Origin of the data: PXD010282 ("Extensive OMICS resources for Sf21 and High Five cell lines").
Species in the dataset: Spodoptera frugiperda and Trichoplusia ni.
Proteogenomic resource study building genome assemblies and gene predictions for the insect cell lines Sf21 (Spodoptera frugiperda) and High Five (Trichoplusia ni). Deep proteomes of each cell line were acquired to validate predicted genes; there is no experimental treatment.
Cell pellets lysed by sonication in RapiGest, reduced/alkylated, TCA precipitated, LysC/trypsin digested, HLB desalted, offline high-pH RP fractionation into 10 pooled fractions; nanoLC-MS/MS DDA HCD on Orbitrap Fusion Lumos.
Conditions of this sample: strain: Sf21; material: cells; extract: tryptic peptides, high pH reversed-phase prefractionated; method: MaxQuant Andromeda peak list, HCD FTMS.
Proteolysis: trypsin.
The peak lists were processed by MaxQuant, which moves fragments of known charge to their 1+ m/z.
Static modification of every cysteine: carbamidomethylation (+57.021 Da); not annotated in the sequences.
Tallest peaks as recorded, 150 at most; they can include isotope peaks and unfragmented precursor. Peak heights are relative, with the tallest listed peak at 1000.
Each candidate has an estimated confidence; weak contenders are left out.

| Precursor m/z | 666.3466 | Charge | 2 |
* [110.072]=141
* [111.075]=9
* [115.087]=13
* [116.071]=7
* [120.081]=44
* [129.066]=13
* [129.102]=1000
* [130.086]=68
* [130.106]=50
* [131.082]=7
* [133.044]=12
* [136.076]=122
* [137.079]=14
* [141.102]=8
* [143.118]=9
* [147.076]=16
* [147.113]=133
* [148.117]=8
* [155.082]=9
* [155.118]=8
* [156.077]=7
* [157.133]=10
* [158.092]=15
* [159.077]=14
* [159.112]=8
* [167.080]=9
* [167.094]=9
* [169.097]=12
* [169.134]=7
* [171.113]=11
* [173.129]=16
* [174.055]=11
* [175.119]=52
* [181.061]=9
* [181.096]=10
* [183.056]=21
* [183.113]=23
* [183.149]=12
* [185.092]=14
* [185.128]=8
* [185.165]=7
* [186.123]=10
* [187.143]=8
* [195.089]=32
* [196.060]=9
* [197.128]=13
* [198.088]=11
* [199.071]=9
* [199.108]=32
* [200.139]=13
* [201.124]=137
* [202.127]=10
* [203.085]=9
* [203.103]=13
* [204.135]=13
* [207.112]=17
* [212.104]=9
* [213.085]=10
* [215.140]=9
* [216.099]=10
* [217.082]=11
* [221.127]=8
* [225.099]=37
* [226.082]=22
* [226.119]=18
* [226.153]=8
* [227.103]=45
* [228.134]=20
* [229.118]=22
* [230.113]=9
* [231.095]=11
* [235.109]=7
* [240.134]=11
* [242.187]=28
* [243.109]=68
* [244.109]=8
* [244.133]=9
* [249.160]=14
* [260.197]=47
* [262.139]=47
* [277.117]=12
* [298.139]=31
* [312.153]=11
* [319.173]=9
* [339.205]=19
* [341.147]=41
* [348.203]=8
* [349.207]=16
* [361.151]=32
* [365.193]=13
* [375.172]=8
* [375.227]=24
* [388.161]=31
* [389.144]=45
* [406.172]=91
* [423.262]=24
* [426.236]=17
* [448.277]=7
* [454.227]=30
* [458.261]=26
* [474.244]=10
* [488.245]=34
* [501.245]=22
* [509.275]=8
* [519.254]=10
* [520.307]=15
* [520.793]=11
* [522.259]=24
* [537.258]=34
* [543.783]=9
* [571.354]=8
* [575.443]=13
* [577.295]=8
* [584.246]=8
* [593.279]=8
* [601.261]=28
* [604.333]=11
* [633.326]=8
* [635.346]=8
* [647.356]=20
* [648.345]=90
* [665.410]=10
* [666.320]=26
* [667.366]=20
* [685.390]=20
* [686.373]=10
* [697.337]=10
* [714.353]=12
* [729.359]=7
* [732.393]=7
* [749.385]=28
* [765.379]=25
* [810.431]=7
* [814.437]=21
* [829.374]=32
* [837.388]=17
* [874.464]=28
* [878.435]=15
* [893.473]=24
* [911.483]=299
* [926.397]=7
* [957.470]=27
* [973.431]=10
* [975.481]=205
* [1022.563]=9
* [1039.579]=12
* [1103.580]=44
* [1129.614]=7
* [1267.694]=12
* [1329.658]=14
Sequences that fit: {"DLKPENLM[Oxidation]LDK": 0.99}
Molecular formula: C57H98N14O20S
Mass error: -1.2 ppm
Matched intensity: 52%
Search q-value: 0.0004
Measured neutral mass: 1330.679 Da
Order taken from the database: D1-L2
Peaks accounted for: 129.10 y1-H2O, 130.09 y1-NH3, 130.11 y1-H2O 13C, 147.11 y1, 148.12 y1 13C, 201.12 a2, 202.13 a2 13C, 229.12 b2, 244.13 y2-H2O, 262.14 y2, 339.21 b3-H2O, 341.15 PEN internal, 375.17 NLM[Oxidation] internal, 375.23 y3, 454.23 PENL internal, 458.26 y4-CH4SO, 488.25 y8++, 522.26 y4, 543.78 y9-NH3++, 635.35 y5, 685.39 y6-CH4SO, 714.35 PENLM[Oxidation]L internal, 749.39 y6, 810.43 b7, 814.44 y7-CH4SO, 878.44 y7, 893.47 b8-CH4SO, 911.48 y8-CH4SO, 957.47 b8, 975.48 y8, 1039.58 y9-CH4SO, 1103.58 y9